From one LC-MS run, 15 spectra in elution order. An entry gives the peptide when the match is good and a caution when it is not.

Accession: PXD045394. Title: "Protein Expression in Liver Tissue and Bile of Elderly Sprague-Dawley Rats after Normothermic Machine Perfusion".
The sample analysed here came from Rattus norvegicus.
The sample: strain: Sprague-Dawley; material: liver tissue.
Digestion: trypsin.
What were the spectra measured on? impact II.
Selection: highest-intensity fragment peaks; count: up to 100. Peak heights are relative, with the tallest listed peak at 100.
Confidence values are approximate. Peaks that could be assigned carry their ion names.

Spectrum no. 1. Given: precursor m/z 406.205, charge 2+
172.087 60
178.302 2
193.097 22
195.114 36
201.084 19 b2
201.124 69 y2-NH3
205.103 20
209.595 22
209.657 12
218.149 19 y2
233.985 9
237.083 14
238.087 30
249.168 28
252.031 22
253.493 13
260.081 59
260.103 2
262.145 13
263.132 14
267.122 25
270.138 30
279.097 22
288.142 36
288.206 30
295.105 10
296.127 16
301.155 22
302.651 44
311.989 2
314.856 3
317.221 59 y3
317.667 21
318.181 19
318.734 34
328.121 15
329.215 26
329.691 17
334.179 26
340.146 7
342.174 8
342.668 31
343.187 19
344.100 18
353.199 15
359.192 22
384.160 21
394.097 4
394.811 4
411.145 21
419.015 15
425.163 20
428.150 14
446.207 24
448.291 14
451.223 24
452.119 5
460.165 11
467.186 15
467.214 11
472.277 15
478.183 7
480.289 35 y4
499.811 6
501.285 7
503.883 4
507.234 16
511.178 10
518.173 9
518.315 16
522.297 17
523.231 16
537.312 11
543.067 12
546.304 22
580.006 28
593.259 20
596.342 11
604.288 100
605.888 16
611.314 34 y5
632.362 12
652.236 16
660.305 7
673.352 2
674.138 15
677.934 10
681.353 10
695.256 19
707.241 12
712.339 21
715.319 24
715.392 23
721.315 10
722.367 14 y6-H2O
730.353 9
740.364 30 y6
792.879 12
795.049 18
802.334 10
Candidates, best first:
  AEMYVAK (prob. 70%)

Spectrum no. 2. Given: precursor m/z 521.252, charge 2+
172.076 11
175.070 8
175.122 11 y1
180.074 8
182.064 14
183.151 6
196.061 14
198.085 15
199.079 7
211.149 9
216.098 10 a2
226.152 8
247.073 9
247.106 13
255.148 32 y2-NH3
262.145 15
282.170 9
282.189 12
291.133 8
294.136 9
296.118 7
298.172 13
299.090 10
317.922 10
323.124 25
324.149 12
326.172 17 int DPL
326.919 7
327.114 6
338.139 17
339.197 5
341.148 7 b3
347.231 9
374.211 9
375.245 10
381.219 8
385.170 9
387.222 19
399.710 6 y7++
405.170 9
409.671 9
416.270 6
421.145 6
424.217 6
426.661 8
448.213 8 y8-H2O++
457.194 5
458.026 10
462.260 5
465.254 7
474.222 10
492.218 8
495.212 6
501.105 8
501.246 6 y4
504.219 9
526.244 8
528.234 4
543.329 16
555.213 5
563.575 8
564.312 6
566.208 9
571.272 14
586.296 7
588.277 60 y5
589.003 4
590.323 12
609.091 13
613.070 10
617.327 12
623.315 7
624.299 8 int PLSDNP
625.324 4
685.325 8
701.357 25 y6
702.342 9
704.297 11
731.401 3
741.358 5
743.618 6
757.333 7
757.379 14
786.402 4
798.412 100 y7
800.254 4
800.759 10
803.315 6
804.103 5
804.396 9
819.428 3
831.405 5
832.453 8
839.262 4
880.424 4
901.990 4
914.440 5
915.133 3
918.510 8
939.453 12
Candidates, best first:
  QDPLSDNPR (prob. 98%)

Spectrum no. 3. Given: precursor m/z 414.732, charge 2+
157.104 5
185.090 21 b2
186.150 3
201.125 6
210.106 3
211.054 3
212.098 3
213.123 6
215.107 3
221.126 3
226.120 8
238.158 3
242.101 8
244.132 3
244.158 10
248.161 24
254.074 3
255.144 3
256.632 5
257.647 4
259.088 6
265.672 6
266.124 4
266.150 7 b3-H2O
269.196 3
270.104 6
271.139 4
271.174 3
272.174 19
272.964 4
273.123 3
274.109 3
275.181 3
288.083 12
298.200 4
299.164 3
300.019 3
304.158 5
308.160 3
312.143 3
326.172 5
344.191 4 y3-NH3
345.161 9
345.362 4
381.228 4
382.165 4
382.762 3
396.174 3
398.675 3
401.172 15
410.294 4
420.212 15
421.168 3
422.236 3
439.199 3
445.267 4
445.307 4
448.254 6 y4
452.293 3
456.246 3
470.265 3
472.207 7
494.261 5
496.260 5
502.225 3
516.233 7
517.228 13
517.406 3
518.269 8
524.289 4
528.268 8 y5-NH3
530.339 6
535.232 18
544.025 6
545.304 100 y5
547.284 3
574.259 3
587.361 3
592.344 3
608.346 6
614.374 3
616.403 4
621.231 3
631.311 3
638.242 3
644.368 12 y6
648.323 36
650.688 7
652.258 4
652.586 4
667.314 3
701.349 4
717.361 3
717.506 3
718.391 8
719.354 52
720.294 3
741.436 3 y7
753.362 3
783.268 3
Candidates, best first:
  SPVPSVSR (prob. 95%)

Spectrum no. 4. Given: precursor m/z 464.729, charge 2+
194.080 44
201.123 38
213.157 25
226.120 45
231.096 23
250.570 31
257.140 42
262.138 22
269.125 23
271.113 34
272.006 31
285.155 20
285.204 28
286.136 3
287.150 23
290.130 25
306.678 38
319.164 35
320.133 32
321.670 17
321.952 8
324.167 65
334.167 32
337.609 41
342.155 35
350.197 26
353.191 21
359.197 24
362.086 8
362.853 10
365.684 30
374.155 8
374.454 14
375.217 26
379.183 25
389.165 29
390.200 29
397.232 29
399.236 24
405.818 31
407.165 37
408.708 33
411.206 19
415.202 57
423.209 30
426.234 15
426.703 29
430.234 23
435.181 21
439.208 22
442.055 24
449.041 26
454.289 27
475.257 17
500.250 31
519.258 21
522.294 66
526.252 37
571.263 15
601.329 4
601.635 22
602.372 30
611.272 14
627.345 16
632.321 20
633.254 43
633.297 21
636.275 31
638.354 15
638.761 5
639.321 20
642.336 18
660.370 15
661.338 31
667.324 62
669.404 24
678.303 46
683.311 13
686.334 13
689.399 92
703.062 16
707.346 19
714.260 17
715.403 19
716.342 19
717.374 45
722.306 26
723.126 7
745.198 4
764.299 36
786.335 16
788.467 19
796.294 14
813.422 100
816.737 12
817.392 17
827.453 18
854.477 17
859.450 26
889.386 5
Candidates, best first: no peptide assigned

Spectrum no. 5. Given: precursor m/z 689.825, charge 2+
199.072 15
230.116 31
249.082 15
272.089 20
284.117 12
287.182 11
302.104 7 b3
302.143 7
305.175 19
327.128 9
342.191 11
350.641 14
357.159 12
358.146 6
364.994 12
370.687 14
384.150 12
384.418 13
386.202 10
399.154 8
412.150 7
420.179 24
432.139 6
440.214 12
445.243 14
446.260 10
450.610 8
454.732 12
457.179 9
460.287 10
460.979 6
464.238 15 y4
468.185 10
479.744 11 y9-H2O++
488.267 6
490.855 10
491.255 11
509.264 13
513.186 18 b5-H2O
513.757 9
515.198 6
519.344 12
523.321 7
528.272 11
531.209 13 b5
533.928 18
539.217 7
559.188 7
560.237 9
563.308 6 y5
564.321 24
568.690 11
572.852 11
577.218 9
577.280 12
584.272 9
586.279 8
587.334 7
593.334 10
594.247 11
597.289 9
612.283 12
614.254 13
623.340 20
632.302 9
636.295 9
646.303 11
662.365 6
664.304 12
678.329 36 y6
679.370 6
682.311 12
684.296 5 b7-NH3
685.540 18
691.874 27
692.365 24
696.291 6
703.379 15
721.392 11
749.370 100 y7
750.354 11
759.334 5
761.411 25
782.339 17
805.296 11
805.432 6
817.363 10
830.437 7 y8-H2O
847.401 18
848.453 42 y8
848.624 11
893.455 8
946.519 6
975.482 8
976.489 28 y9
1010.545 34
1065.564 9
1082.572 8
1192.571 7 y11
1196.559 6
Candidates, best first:
  EGDTQVADVTTSR (prob. 99%)

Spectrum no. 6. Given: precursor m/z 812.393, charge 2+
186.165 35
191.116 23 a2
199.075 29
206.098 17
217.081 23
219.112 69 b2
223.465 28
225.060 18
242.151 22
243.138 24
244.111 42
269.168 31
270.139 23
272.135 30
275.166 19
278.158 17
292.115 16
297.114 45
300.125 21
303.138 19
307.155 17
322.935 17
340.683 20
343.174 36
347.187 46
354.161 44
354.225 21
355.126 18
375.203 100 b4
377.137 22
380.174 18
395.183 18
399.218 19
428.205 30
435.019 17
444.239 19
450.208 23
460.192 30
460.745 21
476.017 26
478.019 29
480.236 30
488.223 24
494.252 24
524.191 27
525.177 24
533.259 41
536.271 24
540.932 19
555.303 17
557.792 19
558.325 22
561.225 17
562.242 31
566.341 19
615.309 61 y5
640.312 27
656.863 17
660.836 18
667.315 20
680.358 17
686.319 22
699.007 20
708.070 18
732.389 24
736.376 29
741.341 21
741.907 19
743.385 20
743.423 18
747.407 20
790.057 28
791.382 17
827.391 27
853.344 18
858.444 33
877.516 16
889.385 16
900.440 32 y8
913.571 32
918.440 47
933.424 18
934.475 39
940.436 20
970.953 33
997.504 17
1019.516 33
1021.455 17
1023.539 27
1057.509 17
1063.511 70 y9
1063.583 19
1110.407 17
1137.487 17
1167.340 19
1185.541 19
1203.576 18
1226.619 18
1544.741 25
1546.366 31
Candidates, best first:
  AFVGWYN(deam)GLPENQK (prob. 65%)

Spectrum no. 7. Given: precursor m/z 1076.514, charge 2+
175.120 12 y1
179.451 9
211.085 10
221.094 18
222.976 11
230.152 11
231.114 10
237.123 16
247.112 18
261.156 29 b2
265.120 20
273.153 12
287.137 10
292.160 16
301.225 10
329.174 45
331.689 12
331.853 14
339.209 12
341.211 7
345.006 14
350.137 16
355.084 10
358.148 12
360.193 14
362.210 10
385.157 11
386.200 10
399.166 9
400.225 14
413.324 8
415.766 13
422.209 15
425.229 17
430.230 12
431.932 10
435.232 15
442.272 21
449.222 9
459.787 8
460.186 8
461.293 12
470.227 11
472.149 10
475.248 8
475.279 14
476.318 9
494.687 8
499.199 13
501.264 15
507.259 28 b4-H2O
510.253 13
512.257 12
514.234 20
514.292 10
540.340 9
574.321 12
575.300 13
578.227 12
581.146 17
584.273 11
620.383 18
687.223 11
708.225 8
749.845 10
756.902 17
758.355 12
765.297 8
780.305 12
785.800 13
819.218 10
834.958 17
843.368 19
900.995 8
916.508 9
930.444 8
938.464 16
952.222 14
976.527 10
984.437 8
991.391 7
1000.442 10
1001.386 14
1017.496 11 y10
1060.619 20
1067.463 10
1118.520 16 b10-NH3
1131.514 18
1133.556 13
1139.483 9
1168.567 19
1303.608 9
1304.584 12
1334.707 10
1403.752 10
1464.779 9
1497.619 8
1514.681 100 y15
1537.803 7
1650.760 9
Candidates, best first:
  FLYTIPN(deam)GNNPTGNSLTGDR (prob. 30%)
  FLYTIPNGNN(deam)PTGNSLTGDR (prob. 15%)
  FLYTIPNGN(deam)NPTGNSLTGDR (prob. 15%)

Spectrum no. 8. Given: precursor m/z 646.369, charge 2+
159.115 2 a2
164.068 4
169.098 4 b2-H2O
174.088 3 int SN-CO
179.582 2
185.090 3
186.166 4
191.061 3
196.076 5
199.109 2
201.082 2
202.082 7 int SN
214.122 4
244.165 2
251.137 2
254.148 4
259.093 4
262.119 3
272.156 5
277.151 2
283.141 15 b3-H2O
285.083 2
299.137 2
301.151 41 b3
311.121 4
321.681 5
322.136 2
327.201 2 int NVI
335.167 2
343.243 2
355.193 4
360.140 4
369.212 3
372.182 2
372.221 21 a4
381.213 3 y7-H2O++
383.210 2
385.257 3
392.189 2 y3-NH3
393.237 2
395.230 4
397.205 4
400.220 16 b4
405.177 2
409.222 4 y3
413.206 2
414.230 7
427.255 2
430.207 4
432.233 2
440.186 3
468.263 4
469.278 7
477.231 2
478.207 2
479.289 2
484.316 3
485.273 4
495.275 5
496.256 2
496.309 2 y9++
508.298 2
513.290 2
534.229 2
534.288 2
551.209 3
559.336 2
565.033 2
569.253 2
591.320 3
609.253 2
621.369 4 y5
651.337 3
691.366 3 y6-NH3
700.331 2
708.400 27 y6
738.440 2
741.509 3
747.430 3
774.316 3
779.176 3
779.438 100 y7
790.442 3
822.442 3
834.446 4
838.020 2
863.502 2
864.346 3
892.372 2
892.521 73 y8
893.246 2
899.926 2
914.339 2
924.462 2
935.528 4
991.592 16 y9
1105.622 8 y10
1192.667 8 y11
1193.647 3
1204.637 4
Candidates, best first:
  VSNVIASLVYAR (prob. 99%)

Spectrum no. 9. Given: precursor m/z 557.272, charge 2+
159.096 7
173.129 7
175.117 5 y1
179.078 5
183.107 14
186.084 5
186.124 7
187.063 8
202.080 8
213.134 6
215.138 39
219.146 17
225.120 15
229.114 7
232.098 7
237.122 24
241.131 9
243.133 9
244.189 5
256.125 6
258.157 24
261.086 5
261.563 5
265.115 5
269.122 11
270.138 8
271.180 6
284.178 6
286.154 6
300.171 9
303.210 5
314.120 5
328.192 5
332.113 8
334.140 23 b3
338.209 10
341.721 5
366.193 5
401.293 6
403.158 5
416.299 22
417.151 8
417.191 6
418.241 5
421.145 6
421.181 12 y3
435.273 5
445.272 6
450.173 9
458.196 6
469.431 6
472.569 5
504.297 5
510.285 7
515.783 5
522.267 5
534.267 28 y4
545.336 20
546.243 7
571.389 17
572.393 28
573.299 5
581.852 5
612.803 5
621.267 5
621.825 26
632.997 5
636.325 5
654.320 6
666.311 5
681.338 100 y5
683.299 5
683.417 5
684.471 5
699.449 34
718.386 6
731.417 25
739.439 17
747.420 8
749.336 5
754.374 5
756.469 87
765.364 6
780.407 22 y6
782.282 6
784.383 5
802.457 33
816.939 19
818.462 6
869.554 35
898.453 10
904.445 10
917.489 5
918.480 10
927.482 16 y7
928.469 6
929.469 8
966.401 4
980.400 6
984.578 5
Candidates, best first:
  GEFVFLMDR (prob. 99%)

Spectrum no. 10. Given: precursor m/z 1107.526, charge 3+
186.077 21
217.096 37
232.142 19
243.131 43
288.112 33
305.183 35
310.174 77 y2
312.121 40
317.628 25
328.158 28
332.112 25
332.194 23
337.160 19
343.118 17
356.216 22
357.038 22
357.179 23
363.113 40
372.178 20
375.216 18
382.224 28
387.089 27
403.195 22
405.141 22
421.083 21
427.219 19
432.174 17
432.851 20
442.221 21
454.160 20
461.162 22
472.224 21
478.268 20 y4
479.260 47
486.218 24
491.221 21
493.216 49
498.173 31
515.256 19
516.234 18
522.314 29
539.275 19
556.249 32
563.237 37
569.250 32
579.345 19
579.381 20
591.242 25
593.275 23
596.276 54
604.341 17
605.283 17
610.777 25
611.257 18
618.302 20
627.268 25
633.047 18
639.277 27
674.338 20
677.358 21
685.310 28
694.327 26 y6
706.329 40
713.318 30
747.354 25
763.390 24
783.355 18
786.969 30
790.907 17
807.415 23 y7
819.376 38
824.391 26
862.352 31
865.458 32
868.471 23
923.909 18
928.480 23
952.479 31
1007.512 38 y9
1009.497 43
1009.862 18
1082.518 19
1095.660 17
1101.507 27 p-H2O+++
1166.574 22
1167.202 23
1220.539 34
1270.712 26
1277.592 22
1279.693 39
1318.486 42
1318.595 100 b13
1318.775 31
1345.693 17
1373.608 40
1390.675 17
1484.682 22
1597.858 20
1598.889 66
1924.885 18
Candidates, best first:
  YSFGHPSSVAGEVVFNTGLGGYSEALTDPAYK (prob. 60%)

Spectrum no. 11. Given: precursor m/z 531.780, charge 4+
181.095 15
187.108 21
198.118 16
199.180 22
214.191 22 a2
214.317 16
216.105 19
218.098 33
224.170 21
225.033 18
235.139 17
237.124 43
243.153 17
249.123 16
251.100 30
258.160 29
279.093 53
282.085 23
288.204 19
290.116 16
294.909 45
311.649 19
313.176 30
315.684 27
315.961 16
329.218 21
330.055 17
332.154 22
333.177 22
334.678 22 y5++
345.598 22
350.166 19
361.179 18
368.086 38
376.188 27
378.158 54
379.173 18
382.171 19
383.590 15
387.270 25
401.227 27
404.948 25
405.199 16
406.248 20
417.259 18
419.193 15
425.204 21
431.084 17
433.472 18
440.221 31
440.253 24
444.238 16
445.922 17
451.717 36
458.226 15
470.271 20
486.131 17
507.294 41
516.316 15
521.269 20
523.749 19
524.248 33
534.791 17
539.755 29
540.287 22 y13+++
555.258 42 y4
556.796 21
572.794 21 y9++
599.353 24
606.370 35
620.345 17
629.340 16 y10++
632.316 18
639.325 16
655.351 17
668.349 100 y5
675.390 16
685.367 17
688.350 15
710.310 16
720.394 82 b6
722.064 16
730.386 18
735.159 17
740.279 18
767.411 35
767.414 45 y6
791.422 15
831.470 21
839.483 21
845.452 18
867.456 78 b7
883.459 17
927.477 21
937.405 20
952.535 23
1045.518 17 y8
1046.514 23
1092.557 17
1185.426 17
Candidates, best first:
  KITYVDFLVYDVLDQHR (prob. 99%)

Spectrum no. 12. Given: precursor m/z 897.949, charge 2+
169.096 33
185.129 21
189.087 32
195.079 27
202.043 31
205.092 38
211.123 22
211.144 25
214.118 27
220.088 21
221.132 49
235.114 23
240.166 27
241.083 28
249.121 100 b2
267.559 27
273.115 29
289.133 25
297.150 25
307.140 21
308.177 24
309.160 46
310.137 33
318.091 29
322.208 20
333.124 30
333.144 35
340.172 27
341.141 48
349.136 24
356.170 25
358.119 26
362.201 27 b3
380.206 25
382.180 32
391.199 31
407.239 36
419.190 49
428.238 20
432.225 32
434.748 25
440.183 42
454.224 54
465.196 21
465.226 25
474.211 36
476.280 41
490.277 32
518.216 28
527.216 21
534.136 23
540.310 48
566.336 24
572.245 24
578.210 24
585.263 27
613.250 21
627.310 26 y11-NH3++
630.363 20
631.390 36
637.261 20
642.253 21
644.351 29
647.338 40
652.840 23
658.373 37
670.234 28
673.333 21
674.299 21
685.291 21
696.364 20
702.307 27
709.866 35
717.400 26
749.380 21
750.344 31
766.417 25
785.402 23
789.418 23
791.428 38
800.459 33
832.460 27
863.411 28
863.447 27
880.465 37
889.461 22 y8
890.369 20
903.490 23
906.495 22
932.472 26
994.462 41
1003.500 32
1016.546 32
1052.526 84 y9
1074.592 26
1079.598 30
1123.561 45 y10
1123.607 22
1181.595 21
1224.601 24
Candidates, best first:
  TFLYFAYGSNLLTER (prob. 80%)

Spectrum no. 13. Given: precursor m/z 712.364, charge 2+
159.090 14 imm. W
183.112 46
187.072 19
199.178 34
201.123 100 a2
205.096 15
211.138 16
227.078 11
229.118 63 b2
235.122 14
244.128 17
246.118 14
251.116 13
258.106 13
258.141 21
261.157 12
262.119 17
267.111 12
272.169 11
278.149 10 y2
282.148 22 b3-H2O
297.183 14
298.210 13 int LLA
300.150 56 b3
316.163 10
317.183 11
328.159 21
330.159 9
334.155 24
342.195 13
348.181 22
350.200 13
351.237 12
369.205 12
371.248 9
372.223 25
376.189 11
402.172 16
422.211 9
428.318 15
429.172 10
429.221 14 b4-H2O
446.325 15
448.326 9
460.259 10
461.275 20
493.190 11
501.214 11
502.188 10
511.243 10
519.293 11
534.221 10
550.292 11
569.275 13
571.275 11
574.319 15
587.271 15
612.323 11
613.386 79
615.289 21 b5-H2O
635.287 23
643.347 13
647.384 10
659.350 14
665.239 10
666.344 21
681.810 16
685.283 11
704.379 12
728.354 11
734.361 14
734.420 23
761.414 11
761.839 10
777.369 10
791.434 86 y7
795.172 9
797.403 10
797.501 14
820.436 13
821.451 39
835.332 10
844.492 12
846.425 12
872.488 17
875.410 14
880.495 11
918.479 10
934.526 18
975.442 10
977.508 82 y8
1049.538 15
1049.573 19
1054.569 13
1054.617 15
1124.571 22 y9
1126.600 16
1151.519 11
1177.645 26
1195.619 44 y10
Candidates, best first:
  EVAFWSELLAMK (prob. 50%)

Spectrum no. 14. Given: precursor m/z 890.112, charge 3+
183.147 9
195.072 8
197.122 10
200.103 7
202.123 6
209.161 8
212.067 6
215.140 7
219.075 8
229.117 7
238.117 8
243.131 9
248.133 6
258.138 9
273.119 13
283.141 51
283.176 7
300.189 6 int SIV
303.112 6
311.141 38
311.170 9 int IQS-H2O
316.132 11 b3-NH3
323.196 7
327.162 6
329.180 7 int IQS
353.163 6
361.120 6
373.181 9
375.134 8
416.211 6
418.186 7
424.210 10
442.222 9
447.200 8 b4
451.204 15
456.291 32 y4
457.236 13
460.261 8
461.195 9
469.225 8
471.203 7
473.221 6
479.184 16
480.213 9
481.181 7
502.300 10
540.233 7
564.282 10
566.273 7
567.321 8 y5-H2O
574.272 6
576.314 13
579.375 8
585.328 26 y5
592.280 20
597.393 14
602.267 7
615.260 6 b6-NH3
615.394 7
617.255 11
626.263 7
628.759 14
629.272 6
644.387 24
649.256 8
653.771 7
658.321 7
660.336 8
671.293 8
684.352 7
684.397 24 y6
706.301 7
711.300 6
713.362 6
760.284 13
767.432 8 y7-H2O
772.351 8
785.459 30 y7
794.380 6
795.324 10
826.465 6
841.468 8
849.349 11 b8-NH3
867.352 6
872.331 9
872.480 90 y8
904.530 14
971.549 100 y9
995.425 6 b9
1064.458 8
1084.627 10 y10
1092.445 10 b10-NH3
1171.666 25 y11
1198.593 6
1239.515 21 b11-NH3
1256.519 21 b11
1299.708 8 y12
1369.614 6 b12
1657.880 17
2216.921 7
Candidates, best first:
  FQGNANYAENFIQSIVSTVEPALR (prob. 99%)

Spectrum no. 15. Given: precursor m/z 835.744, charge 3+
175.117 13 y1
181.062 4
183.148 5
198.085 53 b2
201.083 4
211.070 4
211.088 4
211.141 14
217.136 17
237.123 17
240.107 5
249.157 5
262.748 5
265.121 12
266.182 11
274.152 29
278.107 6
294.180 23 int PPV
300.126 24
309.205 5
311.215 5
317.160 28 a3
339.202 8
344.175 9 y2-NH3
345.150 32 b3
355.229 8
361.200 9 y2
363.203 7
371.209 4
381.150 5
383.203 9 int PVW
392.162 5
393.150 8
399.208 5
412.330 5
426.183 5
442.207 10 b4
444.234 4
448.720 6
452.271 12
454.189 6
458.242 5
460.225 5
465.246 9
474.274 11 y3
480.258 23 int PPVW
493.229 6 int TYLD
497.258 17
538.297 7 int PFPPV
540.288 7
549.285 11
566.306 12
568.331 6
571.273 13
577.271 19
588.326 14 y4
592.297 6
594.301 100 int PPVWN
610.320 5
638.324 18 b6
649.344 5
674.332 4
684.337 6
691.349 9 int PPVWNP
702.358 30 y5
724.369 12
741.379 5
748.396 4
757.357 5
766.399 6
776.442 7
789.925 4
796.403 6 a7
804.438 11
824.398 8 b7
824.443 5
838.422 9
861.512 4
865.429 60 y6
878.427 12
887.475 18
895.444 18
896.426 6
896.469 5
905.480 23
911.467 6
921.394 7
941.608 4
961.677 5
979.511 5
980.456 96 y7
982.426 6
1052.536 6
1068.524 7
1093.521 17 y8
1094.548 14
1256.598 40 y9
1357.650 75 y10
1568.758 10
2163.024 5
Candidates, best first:
  (carb)-GPFPPVWNPITYLDYNNLWR (prob. 90%)